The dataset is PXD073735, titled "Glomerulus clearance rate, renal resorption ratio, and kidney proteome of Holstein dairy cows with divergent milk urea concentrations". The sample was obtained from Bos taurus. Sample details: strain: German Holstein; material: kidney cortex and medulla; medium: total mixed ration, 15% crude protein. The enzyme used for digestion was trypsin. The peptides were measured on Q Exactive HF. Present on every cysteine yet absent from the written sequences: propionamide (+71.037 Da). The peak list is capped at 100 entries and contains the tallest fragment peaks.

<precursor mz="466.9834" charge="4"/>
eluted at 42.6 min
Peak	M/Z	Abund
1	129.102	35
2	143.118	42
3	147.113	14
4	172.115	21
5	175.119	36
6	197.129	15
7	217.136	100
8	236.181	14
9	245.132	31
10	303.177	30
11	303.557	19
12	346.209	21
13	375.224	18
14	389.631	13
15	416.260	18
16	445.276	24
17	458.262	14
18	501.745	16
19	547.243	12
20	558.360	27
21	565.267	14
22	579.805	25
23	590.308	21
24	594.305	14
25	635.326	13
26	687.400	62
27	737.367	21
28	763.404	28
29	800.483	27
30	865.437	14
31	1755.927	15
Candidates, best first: {"KDFSSALNHQFCIQR": "secure, 99%"}
PTMs: only the fixed ones
Chemical formula: C81H125N25O24S
Calculated monoisotopic mass: 1863.9050 Da
Precursor error: -0.3 ppm
Backbone bonds with an ion: 8 of 14
Source protein: N-acetylneuraminate lyase (NPL, Q29RY9)
Location: 237-251
Protein's organism: Bos taurus
Observed mass: 1863.904 Da
Stretches of unproven order: K1-S5, A6-N8
Interpreted peaks:
175.119	y(1)
303.177	y(2)
416.260	y(3)
501.745	y(7)^2+
547.243	b(5)-18
565.267	b(5)
590.308	y(4)
737.367	y(5)
865.437	y(6)